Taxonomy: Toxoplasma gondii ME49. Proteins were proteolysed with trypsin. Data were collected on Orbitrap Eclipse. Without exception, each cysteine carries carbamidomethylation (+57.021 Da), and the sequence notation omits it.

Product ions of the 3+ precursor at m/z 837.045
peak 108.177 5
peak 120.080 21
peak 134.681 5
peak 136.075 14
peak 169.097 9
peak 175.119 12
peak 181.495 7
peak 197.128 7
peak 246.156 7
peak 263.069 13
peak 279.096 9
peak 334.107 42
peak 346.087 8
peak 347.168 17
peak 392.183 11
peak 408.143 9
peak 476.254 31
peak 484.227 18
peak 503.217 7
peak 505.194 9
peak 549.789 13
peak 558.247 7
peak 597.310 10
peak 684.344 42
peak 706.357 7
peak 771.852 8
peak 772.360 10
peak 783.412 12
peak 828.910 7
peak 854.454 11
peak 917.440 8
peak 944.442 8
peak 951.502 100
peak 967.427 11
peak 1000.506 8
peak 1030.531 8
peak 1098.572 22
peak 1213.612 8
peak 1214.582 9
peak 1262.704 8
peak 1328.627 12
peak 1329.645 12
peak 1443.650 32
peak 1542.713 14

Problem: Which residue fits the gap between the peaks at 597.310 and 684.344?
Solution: Taking the difference yields 87.034, in agreement with serine (S), residue mass 87.032.

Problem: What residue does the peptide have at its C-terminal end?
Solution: The residue is arginine (R).

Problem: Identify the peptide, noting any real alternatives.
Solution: ADM[Oxidation]IEDYLVDDDFPAVSIHGDR [99%]

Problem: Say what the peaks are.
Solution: {"F immonium": 120.080, "Y immonium": 136.075, "int PA": 169.097, "y1": 175.119, "int DM[Oxidation]": 263.069, "int DY": 279.096, "b3": 334.107, "int DDD": 346.087, "y3": 347.168, "int DYL": 392.183, "int EDY": 408.143, "y9^2": 476.254, "y4": 484.227, "int DM[Oxidation]IE": 505.194, "y10^2": 549.789, "y5": 597.310, "y6": 684.344, "y7": 783.412, "y8": 854.454, "y9": 951.502, "y10": 1098.572, "y12": 1328.627, "y13": 1443.650, "y14": 1542.713}

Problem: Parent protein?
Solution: RNA helicase (DDX3X, A0A125YSI7), residues 524 to 545.

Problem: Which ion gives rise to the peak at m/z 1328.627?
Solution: m/z 1328.627: y12, the last 12 residues (DDFPAVSIHGDR), charge 1+.